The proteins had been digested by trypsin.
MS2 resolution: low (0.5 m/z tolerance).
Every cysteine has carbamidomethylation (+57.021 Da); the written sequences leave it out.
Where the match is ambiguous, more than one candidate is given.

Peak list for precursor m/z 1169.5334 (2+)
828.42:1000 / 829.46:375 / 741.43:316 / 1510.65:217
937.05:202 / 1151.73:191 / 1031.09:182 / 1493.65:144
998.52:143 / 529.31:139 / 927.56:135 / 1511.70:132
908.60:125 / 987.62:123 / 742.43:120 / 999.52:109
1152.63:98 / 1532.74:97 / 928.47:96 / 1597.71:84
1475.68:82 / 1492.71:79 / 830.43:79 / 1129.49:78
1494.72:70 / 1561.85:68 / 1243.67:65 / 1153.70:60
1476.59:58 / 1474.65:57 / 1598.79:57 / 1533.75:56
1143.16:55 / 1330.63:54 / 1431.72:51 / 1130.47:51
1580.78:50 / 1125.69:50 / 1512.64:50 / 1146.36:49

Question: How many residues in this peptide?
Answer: Number of residues: 23.

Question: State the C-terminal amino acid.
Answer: R (arginine).

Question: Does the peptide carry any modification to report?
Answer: None to report.

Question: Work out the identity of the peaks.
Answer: 529.31: y5, 741.43: y7, 828.42: y8, 927.56: y9, 998.52: y10, 1129.49: y11, 1243.67: y12, 1330.63: y13, 1431.72: y14, 1532.74: y15, 908.60: y18++, 937.05: y19++, 987.62: y20++, 1031.09: y21++, 1510.65: b15, 1597.71: b16, 1492.71: b15-H2O, 1493.65: b15-NH3, 1580.78: b16-NH3, 742.43: y7 13C, 829.46: y8 13C, 928.47: y9 13C, 999.52: y10 13C, 1130.47: y11 13C, 1494.72: b15-NH3 13C, 1511.70: b15 13C, 1533.75: y15 13C, 1598.79: b16 13C

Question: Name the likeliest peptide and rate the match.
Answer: NYSTGPGETTSNMAVSPDGLSPR
Probability: 0.99

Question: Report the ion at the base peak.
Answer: That peak, m/z 828.42, is y8: the last 8 residues (SPDGLSPR), charge 1+.